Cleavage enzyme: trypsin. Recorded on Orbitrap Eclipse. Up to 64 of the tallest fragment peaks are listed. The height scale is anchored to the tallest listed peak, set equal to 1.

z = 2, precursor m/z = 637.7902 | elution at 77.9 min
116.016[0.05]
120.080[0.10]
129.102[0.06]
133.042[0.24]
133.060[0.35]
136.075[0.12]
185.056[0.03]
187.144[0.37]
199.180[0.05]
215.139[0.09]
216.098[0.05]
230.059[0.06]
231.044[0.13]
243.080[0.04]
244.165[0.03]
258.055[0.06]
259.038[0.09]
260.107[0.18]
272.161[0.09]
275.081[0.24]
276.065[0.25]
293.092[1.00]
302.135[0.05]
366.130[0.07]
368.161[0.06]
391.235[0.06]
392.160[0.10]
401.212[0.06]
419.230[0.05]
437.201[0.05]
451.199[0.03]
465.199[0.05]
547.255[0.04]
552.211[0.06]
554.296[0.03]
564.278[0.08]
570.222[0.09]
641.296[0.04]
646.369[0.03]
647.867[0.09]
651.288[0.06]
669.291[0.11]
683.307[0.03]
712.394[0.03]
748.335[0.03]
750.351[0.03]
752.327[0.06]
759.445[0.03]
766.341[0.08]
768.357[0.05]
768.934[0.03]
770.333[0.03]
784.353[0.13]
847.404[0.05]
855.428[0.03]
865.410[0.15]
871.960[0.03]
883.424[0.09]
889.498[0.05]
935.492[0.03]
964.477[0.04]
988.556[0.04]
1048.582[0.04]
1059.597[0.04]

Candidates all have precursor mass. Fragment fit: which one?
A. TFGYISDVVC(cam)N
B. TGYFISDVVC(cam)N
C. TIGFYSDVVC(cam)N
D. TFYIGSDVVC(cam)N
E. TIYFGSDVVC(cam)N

The answer is TIGFYSDVVC(cam)N, option C. The number of matched b and y ions is 5 for A, 5 for B, 8 for C, 5 for D and 6 for E.

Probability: 99%
Assignments: immonium F 120.080, immonium C(cam) 133.042, y1 133.060, immonium Y 136.075, a2 187.144, b2 215.139, a3 244.165, int VC(cam) 260.107, b3 272.161, y2-H2O 275.081, y2-NH3 276.065, y2 293.092, int SDV 302.135, int YSD 366.130, int GFY 368.161, a4 391.235, y3 392.160, b4 419.230, int YSDV 465.199, b5-H2O 564.278, b7-H2O 766.341, b7 784.353, a8 855.428, b8-H2O 865.410, b8 883.424, b9-H2O 964.477